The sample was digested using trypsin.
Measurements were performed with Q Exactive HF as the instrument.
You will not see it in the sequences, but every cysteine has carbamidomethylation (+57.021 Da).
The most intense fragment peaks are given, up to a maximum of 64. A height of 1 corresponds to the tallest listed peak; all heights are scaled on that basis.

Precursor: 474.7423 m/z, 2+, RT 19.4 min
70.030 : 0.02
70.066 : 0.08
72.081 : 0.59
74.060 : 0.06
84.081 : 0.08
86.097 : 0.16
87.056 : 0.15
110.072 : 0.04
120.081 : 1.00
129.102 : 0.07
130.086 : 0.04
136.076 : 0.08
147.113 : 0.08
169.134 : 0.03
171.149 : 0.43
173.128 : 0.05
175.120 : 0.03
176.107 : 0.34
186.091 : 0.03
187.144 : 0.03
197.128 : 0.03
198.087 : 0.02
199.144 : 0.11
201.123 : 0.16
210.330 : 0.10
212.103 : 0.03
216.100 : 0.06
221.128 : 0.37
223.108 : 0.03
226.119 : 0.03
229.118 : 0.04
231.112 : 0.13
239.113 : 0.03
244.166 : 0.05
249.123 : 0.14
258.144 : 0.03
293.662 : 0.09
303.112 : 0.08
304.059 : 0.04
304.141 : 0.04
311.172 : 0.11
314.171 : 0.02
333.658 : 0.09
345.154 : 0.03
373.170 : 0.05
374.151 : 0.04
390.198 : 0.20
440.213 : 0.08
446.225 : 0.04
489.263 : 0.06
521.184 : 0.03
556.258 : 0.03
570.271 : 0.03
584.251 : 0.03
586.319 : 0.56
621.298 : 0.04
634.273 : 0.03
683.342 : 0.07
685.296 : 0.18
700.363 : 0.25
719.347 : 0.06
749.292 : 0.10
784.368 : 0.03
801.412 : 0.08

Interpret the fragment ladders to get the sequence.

The 2+ precursor at m/z 474.7423 corresponds to a neutral mass of 947.470 Da.

With water plus a proton (19.018) as the starting point, the y ladder from the C-terminus reads:
y1 147.113: +128.095 = K
y3 390.198: +243.085 = a gap consistent with D + Q, or E + N, or G + W
y4 489.263: +99.065 = V
y5 586.319: +97.056 = P
y6 700.363: +114.044 = N
y7 801.412: +101.049 = T
MH+ minus the last y ion: 147.07 = F

From these steps alone: FTNPV[243.085 Da]K.

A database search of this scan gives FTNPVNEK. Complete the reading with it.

243.085: NE, 243.086 by calculation
Whole peptide: calculated 947.471 Da, measured 947.470.

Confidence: secure, 99%
Peak identities:
- Imm-P, 70.066
- Imm-V, 72.081
- Imm-T, 74.060
- Imm-K-NH3, 84.081
- Imm-N, 87.056
- Imm-F, 120.081
- y1-H2O, 129.102
- y1-NH3, 130.086
- y1, 147.113
- int. PV-CO, 169.134
- int. PV, 197.128
- int. TN-H2O, 198.087
- int. NP, 212.103
- int. TN, 216.100
- a2, 221.128
- b2-H2O, 231.112
- b2, 249.123
- y2-H2O, 258.144
- y5²⁺, 293.662
- int. NPV, 311.172
- b3-H2O, 345.154
- y3-NH3, 373.170
- y3, 390.198
- int. PVNE, 440.213
- y4, 489.263
- y5, 586.319
- y6-NH3, 683.342
- y6, 700.363
- b7-H2O, 784.368
- y7, 801.412